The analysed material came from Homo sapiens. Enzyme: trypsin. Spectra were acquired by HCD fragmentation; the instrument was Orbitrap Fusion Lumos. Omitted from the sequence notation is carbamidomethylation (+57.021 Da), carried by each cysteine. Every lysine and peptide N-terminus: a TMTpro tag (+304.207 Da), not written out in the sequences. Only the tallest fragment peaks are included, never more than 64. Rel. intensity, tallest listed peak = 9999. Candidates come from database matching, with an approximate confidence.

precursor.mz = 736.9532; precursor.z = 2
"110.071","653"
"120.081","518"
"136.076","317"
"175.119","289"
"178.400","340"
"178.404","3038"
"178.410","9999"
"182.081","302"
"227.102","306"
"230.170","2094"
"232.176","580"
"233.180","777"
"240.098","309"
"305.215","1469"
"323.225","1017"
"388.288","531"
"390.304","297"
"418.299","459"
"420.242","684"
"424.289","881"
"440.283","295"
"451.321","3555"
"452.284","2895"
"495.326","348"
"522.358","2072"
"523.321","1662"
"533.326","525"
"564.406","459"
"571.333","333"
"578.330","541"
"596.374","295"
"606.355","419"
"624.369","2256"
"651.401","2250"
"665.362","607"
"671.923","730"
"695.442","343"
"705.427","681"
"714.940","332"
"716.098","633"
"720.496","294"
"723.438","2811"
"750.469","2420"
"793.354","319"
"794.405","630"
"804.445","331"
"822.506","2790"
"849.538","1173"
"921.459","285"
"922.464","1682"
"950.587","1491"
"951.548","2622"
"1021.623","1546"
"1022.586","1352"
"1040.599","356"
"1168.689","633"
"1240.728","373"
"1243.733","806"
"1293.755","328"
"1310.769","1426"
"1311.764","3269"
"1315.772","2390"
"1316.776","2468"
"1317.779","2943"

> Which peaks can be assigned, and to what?
y1 at 451.321 | b1 at 452.284 | b4 at 723.438 | b5 at 822.506 | b6 at 951.548 | y4 at 750.469 | b3 at 624.369 | y3 at 651.401 | y2 at 522.358 | b2 at 523.321 | y7 at 1021.623 | y6 at 950.587 | tag ion at 305.215 | b7 at 1022.586 | y5 at 849.538 | a1 at 424.289 | b4-H2O at 705.427 | Imm-F at 120.081 | b3-H2O at 606.355 | a2 at 495.326 | a4 at 695.442 | a3 at 596.374

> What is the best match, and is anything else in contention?
FATVVEAK
ID confidence: very strong, 99%
Competing matches: none in contention

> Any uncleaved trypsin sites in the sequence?
No site was missed.

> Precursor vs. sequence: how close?
Calc. m/z 736.9521, error +1.6 ppm.

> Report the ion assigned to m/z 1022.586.
Peak m/z 1022.586 -> b7: the first 7 residues (FATVVEA), charge 1+.

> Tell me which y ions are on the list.
y1, y2, y3, y4, y5, y6 and y7.